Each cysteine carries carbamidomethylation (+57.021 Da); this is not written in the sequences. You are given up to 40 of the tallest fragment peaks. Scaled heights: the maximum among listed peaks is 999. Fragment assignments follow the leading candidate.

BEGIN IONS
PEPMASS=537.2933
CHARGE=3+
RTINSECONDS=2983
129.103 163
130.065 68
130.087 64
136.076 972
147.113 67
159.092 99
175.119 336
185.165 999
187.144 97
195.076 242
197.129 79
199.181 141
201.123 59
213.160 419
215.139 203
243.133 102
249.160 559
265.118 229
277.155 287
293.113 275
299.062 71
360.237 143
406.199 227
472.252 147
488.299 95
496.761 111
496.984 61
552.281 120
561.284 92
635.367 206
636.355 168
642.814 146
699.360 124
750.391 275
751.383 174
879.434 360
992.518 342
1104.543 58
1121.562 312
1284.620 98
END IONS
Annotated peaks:
175.119 y1
360.237 y3
488.299 y4
635.367 y5
750.391 y6
879.434 y7
992.518 y8
496.761 y8²⁺
1121.562 y9
561.284 y9²⁺
1284.620 y10
642.814 y10²⁺
699.360 y11²⁺
213.160 b2
552.281 y9-H2O²⁺
185.165 a2
215.139 internal-EL-CO
243.133 internal-EL
249.160 internal-LY-CO
265.118 internal-YE-CO
277.155 internal-LY
293.113 internal-YE
406.199 internal-LYE
136.076 Y immonium
Plausible peptides: {"VILYELEN[Deamidated]FQGKR": "high"}
Modifications: deamidation on N8 | Chemical formula: C74H116N18O22 | Explained intensity: 80% | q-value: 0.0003 | Protein: Beta-crystallin B3 (CRYBB3, P26998) | Protein's organism: Homo sapiens

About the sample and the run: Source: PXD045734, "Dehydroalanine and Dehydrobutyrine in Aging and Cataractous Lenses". Source species: Homo sapiens. The study quantifies dehydroalanine and dehydrobutyrine modifications on human lens proteins as a function of donor age and age-related nuclear cataract. Lenses from donors of different age groups, with or without cataract, were dissected into regions and fractionated by solubility before label-free proteomics. Proteins were subjected to digestion with trypsin. Fragmentation: HCD; instrument: Q Exactive.